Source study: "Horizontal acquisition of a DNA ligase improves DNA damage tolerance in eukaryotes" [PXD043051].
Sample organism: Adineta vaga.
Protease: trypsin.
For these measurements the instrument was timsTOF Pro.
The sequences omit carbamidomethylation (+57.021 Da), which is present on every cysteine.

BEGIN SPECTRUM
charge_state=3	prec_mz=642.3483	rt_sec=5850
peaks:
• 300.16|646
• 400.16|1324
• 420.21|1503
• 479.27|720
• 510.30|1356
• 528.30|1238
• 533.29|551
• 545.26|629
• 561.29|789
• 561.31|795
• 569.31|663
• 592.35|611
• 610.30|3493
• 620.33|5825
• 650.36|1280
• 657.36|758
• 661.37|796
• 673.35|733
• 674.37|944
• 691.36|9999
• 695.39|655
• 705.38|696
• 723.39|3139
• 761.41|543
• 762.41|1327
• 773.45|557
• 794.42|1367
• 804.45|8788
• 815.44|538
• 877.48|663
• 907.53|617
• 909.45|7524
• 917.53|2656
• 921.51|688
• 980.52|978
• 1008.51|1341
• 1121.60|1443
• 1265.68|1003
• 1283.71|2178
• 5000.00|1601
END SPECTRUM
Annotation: 420.21 is y4; 533.29 is y5; 620.33 is y6; 691.36 is y7; 804.45 is y8; 917.53 is y9; 400.16 is b3; 610.30 is b5; 723.39 is b6; 794.42 is b7; 909.45 is b8; 1008.51 is b9; 1121.60 is b10; 561.31 is b10^2+; 673.35 is y7-H2O; 695.39 is a6; 980.52 is a9; 300.16 is LAD internal
Leading candidate: DHFPLLADVLLASLDASK
Chance of being right: 0.99
Competing matches: -
PTMs: none
Theoretical neutral mass: 1924.0306 Da
Error: -3.9 ppm
Cleavages seen: 11 of 17
Observed mass: 1924.023 Da
Residues whose order the peaks leave open: D1-F3, P4-L5, D15-K18